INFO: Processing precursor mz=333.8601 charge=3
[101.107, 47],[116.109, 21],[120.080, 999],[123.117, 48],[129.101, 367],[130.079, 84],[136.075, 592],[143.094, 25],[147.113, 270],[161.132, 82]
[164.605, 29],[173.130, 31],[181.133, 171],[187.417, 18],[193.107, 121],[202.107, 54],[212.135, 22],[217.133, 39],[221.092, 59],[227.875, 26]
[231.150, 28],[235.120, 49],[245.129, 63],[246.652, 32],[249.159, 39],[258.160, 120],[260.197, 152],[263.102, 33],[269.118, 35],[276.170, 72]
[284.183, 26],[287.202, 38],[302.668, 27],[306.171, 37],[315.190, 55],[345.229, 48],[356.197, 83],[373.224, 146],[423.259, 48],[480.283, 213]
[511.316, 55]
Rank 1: KFPFGYIK, 99%
Mods: none | Precursor mass error: -0.5 ppm | Cleavages seen: 6 of 7 | Neutral mass: 998.558 Da | Residues whose order the peaks leave open: K1-F2
Ions assigned: F immonium at 120.080, Y immonium at 136.075, y1-H2O at 129.101, y1 at 147.113, y4 at 480.283, y2 at 260.197, b3 at 373.224, b2-H2O at 258.160, b3-NH3 at 356.197, b2 at 276.170, internal FP at 245.129, internal GY at 221.092, a3 at 345.229, y3 at 423.259, a1 at 101.107, internal FP-CO at 217.133, y3²⁺ at 212.135

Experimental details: Protein cleavage by trypsin.